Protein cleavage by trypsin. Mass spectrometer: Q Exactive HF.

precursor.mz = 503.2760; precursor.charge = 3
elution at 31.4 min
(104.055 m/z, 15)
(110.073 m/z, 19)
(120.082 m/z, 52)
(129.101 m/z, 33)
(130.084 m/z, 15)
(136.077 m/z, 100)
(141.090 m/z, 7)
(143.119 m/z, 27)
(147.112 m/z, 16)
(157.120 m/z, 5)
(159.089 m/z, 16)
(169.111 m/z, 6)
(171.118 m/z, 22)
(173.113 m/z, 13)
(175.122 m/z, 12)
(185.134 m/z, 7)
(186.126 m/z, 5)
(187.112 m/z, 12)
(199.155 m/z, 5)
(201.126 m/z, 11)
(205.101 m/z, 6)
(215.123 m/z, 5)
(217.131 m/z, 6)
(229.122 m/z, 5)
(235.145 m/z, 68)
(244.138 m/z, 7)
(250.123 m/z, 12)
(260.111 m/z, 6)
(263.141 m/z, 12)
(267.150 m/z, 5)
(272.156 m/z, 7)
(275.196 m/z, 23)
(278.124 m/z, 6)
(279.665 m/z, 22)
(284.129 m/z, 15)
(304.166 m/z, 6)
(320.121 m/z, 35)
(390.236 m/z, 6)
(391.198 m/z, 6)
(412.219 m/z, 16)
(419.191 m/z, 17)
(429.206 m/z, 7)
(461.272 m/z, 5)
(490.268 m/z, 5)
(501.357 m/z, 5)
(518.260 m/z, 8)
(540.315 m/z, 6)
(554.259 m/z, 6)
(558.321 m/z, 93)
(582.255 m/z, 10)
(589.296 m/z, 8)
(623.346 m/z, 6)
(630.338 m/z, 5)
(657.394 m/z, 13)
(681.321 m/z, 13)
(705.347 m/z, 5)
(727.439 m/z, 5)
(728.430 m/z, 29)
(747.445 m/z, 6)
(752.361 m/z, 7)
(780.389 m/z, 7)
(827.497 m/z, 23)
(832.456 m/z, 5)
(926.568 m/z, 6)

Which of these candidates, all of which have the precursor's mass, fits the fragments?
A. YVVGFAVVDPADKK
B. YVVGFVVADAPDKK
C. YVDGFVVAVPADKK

Answer C: YVDGFVVAVPADKK. How many b and y ions match? 7 for A, 6 for B and 14 for C.

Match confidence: 0.99
Assigned peaks:
120.082	immonium F
129.101	y1-H2O+
130.084	y1-NH3+
136.077	immonium Y
147.112	y1+
235.145	a2+
263.141	b2+
279.665	y5++
304.166	internal-GFV
320.121	internal-DGF
390.236	y3+
412.219	internal-PADK
419.191	internal-VDGF
461.272	y4+
540.315	y5-H2O+
554.259	a5+
558.321	y5+
582.255	b5+
623.346	y12++
657.394	y6+
681.321	b6+
728.430	y7+
780.389	b7+
827.497	y8+
926.568	y9+